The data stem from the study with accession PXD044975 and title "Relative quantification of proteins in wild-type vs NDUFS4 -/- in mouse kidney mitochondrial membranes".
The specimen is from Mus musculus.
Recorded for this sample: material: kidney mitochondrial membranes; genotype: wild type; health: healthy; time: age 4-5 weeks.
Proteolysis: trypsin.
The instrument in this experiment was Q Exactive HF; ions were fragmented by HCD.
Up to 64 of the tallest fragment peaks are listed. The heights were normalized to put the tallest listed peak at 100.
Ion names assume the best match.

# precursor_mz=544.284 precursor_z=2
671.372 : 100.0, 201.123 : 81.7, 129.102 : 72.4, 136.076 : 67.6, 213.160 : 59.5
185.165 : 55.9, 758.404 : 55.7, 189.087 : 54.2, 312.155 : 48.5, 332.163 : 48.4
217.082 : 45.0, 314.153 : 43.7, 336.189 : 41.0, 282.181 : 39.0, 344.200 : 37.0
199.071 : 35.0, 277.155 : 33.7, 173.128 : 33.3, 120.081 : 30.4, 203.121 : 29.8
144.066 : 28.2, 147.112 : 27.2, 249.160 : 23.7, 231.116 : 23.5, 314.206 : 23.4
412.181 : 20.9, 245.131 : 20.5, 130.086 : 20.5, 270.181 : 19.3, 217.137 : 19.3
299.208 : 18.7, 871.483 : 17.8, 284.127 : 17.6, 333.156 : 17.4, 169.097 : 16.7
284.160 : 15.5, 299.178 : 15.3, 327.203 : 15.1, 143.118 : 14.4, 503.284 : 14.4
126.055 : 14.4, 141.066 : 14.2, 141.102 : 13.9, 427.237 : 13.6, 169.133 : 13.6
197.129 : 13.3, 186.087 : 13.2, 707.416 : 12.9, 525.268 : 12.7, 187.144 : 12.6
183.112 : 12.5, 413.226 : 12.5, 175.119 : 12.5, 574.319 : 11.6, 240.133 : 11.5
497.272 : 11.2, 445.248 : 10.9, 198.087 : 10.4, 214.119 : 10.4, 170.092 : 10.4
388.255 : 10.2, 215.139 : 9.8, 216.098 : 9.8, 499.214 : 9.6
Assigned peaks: 129.10 [y1-H2O+], 130.09 [y1-NH3+], 147.11 [y1+], 189.09 [a2+], 199.07 [b2-H2O+], 217.08 [b2+], 284.13 [internal-PAD], 312.16 [b3-H2O+], 336.19 [y6++], 388.26 [y3+], 412.18 [internal-PADQ], 503.28 [y4+], 525.27 [internal-PADQL], 574.32 [y5+], 671.37 [y6+], 758.40 [y7+], 871.48 [y8+]
Potential peptides:
- DTLSPADQLK 99%
Elemental formula: C46H78N12O18
Monoisotopic mass: 1086.5557 Da
Matched intensity: 36%
Organism: Mus musculus
Peptide ends: one end was not made by the enzyme